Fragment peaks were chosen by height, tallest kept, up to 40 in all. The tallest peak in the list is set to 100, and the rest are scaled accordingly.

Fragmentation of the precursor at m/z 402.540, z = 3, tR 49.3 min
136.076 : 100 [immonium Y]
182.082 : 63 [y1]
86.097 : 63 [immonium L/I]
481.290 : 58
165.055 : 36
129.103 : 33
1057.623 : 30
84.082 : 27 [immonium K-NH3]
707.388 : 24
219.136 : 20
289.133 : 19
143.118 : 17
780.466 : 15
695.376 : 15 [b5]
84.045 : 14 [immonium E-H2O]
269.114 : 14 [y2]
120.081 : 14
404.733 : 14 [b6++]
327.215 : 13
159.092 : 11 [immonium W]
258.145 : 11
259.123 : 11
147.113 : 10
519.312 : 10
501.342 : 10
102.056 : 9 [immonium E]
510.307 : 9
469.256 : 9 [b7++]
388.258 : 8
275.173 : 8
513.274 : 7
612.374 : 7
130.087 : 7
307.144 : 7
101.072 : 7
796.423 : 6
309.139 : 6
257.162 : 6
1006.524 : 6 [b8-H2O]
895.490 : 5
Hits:
#1 HRSKWLESY, 99%
Modifications: none; Monoisotopic mass: 1204.5989 Da; Cleavages seen: 4 of 8; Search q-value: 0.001; Protein match: Prostacyclin synthase (PTGIS, Q16647); Species: Homo sapiens; Precursor neutral mass: 1204.598 Da

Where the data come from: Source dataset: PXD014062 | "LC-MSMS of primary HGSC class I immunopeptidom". The sample comes from Homo sapiens. Experimental condition: material: ovarian tumor tissue; clinical group: high-grade serous ovarian carcinoma; extract: MHC class I immunoprecipitated peptides (W6/32). The experiment did not involve protease digestion of the sample. Note that the instrument was Q Exactive HF.